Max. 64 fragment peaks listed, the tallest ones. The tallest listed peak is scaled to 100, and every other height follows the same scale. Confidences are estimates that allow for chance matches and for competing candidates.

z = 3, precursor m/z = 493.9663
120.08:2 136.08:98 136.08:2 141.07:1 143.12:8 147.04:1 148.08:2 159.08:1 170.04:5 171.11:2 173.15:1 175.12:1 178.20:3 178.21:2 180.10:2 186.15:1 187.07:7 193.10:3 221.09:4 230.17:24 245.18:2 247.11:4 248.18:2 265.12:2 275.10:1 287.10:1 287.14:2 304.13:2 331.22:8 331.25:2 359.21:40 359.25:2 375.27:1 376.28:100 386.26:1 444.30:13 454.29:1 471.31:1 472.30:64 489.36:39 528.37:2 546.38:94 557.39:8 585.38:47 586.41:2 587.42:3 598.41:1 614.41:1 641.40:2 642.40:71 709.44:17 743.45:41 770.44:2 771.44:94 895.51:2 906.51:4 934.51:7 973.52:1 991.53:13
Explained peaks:
376.28  y(1) +K(tmt)
489.36  y(2) +L
245.18  y(2)²⁺
546.38  y(3) +G
709.44  y(4) +Y
895.51  y(6) +GE
359.21  b(1) +(tmt)-E
472.30  b(2) +L
585.38  b(3) +L
642.40  b(4) +G
771.44  b(5) +E
934.51  b(6) +Y
991.53  b(7) +G
359.25  y(1)-NH3
528.37  y(3)-H2O
454.29  b(2)-H2O
973.52  b(7)-H2O
331.22  a(1)
444.30  a(2)
557.39  a(3)
614.41  a(4)
743.45  a(5)
906.51  a(6)
143.12  internal-LG-CO
159.08  internal-GE-CO
171.11  internal-LG
187.07  internal-GE
193.10  internal-YG-CO
221.09  internal-YG
136.08  imm Y
230.17  cleaved tag
Peptide: (tmt)-ELLGEYGLK(tmt)
How sure: 0.99
Modified residues: a TMT 6/10/11-plex tag on the N-terminus and a TMT 6/10/11-plex tag on K9 | Elemental formula: C63[13C]8H116N12[15N]2O19 | Theoretical neutral mass: 1478.8750 Da | Bond coverage: 8 of 8 | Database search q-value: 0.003 | Source protein: Ubiquitin-like protein ISG15 (Isg15, Q64339) | Species: Mus musculus | Precursor neutral mass: 1478.877 Da

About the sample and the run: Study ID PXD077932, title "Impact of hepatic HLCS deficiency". This sample is of Mus musculus origin. Recorded for this sample: run type: fraction series; material: liver; genotype: Hlcs floxed; time: 24 h fasted; tmt mix: eGFP-injected control and iCre-injected Hlcs liver knockout; fraction: 7. Proteolysis: trypsin. The instrument was Orbitrap Fusion Lumos, and the fragmentation method was HCD.